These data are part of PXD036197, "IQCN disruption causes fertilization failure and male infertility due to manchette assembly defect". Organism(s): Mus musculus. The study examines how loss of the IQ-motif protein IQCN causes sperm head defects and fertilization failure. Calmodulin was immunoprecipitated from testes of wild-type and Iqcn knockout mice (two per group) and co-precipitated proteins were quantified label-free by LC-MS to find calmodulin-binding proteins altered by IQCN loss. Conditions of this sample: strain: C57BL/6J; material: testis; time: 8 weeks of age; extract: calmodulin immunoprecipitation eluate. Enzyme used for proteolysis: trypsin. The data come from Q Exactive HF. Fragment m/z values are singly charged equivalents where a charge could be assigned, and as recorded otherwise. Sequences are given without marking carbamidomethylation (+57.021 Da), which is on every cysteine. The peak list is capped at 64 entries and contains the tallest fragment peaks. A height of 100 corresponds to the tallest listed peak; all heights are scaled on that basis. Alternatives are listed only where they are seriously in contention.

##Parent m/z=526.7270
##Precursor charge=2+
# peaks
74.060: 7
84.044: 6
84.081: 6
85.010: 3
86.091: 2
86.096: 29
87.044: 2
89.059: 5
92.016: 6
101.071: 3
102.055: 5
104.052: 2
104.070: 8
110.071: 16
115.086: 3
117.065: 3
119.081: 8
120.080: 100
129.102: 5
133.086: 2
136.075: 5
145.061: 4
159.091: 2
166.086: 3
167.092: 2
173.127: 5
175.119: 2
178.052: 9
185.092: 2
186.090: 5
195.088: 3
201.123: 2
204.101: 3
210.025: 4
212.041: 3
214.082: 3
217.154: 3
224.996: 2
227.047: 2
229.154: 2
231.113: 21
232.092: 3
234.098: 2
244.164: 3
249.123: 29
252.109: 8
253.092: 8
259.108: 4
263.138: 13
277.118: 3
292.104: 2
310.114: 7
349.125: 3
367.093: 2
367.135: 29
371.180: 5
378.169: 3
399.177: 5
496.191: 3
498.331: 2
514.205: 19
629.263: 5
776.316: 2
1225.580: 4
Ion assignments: 84.044 = E-H2O immonium, 102.055 = a1, 110.071 = H immonium, 120.080 = F immonium, 166.086 = y1, 249.123 = a2, 252.109 = internal GGH, 259.108 = b2-H2O, 263.138 = y2, 277.118 = b2, 310.114 = internal GHD, 367.135 = internal GGHD, 378.169 = y3, 399.177 = internal FGGH, 629.263 = y6
Interpretation: EFFGGHDPF [60%]
Measured neutral mass: 1051.439 Da